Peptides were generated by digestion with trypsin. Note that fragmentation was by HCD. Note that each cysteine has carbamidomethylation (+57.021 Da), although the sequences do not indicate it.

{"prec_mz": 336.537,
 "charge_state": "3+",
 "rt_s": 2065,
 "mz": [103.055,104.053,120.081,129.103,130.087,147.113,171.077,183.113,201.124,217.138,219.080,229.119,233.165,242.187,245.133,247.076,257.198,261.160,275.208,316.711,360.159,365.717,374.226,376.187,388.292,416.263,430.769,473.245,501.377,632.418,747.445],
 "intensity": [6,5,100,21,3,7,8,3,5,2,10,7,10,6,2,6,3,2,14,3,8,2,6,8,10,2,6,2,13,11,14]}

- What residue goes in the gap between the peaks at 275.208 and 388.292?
  The spacing comes out at 113.084. That corresponds to leucine or isoleucine (L/I), residue mass 113.084.

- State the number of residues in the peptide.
  The peptide has 8 residues.

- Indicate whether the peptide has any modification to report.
  The answer is no.

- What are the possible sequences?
  FLDMLIKK
Probability: 0.99

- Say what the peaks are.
  147.113 = y1, 275.208 = y2, 388.292 = y3, 501.377 = y4, 632.418 = y5, 316.711 = y5^2, 747.445 = y6, 374.226 = y6^2, 430.769 = y7^2, 261.160 = b2, 376.187 = b3, 129.103 = y1-H2O, 130.087 = y1-NH3, 257.198 = y2-H2O, 233.165 = a2, 201.124 = internal-LD-CO, 217.138 = internal-ML-CO, 219.080 = internal-DM-CO, 229.119 = internal-LD, 242.187 = internal-IK, 245.133 = internal-ML, 247.076 = internal-DM, 360.159 = internal-LDM, 473.245 = internal-LDML, 104.053 = imm. M, 120.081 = imm. F